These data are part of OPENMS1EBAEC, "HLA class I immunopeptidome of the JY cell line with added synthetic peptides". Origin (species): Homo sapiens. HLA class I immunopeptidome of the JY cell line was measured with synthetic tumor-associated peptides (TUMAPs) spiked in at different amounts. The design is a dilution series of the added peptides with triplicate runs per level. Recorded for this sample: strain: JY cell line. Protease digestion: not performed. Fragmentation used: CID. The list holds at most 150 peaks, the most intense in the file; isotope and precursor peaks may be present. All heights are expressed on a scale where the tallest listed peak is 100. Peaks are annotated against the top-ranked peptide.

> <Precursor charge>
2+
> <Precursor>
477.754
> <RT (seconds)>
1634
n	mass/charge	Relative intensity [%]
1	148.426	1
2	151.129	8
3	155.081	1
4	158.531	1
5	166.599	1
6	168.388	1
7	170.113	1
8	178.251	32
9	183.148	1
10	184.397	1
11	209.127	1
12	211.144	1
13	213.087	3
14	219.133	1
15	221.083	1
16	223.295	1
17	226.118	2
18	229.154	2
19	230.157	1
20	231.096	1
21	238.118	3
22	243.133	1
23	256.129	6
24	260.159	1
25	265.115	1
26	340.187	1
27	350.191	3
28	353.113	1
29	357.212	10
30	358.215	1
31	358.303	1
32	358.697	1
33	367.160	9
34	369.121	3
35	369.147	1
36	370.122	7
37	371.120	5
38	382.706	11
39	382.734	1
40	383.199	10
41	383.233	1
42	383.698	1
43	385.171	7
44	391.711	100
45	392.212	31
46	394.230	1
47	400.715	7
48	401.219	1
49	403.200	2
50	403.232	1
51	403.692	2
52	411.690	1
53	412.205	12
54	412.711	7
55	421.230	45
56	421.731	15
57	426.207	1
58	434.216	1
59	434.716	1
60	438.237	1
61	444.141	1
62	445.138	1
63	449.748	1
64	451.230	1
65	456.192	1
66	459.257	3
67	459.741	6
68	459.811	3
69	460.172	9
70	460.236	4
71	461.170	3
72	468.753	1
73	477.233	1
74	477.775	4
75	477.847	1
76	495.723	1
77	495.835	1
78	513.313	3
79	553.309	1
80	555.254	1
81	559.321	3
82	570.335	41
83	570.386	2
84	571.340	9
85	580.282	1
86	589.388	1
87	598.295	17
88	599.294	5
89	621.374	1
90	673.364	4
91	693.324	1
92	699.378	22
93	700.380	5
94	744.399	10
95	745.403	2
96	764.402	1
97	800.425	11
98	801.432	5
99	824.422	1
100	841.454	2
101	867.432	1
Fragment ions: 260.159 [y2] | 357.212 [y3] | 513.313 [y4] | 570.335 [y5] | 699.378 [y6] | 350.191 [y6^2] | 800.425 [y7] | 400.715 [y7^2] | 155.081 [b2] | 256.129 [b3] | 385.171 [b4] | 598.295 [b6] | 412.205 [b8^2] | 243.133 [y2-NH3] | 340.187 [y3-NH3] | 553.309 [y5-NH3] | 391.711 [y7-H2O^2] | 238.118 [b3-H2O] | 367.160 [b4-H2O] | 580.282 [b6-H2O] | 403.200 [b8-H2O^2] | 403.692 [b8-NH3^2] | 213.087 [internal TE-H2O] | 226.118 [internal PQ] | 231.096 [internal TE] | 358.215 [y3 M+1] | 392.212 [y7-H2O^2 M+1] | 401.219 [y7^2 M+1] | 571.340 [y5 M+1] | 599.294 [b6 M+1] | 700.380 [y6 M+1] | 801.432 [y7 M+1]
Call: GPTEGRPQL (99%)
Elemental formula: C40H67N13O14 | Matched intensity: 57% | Bond coverage: 7 of 8 | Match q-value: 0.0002 | Protein's organism: Homo sapiens | Measured neutral mass: 953.493 Da | Residues whose order the peaks leave open: G1-P2